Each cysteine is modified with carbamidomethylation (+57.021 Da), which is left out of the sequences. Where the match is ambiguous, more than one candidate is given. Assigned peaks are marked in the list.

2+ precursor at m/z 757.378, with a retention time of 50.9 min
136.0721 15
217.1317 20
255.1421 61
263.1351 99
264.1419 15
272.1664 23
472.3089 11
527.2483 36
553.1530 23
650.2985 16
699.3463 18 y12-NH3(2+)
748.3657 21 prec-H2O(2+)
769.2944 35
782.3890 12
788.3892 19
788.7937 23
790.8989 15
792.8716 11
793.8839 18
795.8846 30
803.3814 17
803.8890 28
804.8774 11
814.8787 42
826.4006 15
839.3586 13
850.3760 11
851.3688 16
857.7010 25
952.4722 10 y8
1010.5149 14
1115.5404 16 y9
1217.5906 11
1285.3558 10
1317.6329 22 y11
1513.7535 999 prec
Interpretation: VPTTYTQLYNDAK
Chance of being right: 0.90
PTMs: none | Elemental formula: C68H104N16O23 | Share of listed intensity explained: 61% | Cleavages seen: 3 of 12 | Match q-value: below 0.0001 | From protein: CUT1 family ABC transporter substrate-binding component (CSP5_0850, A0A1N5UA36) | Taxon: Cuniculiplasma divulgatum | Measured neutral mass: 1512.741 Da | Order not shown by the fragments: V1-P2, T6-K13

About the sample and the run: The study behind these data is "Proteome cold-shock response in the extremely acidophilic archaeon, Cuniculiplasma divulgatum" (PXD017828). The sample material stems from Cuniculiplasma divulgatum. Sample details: strain: S5 (JCM 30642T); material: cells; medium: modified DSMZ medium 88. enzyme=trypsin.